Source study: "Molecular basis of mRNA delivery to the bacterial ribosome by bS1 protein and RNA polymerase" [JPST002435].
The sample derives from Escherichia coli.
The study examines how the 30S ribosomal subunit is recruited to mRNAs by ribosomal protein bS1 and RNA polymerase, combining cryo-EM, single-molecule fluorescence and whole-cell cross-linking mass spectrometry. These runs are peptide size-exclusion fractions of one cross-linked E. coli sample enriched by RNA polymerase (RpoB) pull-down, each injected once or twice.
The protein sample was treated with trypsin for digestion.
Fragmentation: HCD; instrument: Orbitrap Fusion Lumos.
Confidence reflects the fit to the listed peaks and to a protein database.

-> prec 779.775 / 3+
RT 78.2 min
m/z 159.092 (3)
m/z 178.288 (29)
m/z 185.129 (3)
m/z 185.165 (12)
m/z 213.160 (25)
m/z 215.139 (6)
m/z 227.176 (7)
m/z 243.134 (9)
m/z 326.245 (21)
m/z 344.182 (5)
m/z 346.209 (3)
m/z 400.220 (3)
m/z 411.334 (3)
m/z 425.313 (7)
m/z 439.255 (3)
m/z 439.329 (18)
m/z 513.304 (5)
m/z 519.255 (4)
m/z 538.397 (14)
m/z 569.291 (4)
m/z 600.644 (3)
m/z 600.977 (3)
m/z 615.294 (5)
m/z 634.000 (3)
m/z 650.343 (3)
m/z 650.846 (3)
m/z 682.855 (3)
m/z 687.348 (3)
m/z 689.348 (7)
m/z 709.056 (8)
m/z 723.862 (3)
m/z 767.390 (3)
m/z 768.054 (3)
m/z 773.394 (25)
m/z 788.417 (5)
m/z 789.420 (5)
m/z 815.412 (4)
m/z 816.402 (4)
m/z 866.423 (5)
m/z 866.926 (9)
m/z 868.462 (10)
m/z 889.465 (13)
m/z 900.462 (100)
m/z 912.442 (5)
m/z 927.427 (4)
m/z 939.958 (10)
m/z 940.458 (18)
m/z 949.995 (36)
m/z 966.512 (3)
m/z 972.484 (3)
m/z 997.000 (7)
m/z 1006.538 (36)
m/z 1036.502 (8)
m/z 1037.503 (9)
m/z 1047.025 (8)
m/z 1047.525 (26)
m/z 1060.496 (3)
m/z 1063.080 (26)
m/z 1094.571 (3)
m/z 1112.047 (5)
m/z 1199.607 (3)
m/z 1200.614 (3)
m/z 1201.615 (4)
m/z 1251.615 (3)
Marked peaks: imm. W = 159.092; a2 = 185.165; b2 = 213.160; internal-TL = 215.139; internal-LI = 227.176; b3 = 326.245; internal-ETL = 344.182; a4 = 411.334; internal-IVPE = 439.255; b4 = 439.329; b5 = 538.397; internal-PETLQ = 569.291; y17+++ = 709.056; y14-CH4SO++ = 868.462; y14++ = 900.462; y15++ = 949.995; y7 = 966.512; y16++ = 1006.538; y17++ = 1063.080; y8 = 1094.571
Proposed peptide: VLIIVPETLQHQW[Trp->Kynurenin]LVEM[Oxidation]LR
P(correct): 35%
Neutral mass: 2336.303 Da